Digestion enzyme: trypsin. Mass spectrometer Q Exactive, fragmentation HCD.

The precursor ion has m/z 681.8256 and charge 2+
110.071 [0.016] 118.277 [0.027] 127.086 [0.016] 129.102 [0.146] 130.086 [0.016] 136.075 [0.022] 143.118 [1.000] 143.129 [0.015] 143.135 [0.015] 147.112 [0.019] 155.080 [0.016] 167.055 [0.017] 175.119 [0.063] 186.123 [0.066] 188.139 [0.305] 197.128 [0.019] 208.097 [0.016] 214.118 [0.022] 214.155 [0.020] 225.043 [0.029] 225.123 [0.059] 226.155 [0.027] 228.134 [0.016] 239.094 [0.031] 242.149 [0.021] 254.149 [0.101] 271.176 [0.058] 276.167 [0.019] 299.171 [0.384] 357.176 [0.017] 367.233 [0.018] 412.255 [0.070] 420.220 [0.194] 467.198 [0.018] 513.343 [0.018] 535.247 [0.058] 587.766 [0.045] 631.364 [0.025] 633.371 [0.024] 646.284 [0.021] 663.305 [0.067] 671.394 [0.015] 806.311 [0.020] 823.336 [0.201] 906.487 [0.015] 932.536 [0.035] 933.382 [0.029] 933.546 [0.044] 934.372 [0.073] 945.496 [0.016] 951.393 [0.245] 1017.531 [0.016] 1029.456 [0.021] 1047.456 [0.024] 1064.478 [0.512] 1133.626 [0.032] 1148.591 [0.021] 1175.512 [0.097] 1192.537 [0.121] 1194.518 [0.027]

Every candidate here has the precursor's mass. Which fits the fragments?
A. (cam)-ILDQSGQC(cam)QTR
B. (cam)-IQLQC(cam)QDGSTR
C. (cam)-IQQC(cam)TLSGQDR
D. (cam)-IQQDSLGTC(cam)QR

B, namely (cam)-IQLQC(cam)QDGSTR.

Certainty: good
Fragment matches:
y1: 175.119
y2: 276.167
y4: 420.220
y5: 535.247
y6: 663.305
y7: 823.336
y8: 951.393
y9: 1064.478
y10: 1192.537
b2: 299.171
b3: 412.255
y6-NH3: 646.284
y7-NH3: 806.311
y8-H2O: 933.382
y8-NH3: 934.372
y8-H2O^2: 467.198
y9-NH3: 1047.456
y10-NH3: 1175.512
y10-H2O^2: 587.766
a1: 143.118
a2: 271.176
int. QL-CO: 214.155
int. QL: 242.149